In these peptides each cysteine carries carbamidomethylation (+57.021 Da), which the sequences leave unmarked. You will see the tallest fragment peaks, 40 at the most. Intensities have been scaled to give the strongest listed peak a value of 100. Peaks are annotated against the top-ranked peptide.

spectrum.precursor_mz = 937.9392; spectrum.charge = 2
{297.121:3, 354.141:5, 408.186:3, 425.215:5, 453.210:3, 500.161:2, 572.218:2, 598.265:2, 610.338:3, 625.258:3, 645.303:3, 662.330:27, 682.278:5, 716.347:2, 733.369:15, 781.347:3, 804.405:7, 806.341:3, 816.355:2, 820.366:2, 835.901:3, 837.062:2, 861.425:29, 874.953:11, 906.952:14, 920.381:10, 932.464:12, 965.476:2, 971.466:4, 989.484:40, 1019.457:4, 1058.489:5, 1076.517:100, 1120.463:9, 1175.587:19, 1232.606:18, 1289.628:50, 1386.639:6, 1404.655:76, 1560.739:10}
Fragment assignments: 662.330 is y6; 733.369 is y7; 804.405 is y8; 861.425 is y9; 932.464 is y10; 989.484 is y11; 1076.517 is y12; 1175.587 is y13; 1232.606 is y14; 1289.628 is y15; 1404.655 is y16; 1560.739 is y18; 645.303 is y6-NH3; 716.347 is y7-NH3; 971.466 is y11-H2O; 1386.639 is y16-H2O; 835.901 is y19-H2O++; 297.121 is b3-H2O; 354.141 is b4-H2O; 453.210 is b5-H2O; 625.258 is b7-H2O; 682.278 is b8-H2O; 781.347 is b9-H2O
Peptide matches:
1. EGQGVDGGVSGAGAAPTAMSR - very high, 99%
PTMs: none
Molecular formula: C74H123N25O30S
Calculated mass: 1873.8588 Da
Error: +2.7 ppm
Matched intensity: 84%
Bonds covered: 12 of 20
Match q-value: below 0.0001
Order not shown by the fragments: E1-Q3, G4-V5, P16-R21

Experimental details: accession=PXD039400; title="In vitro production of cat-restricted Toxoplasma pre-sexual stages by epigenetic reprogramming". The study covers Homo sapiens and Toxoplasma gondii RH. Proteins were digested with trypsin. Instrument of acquisition: Q Exactive HF.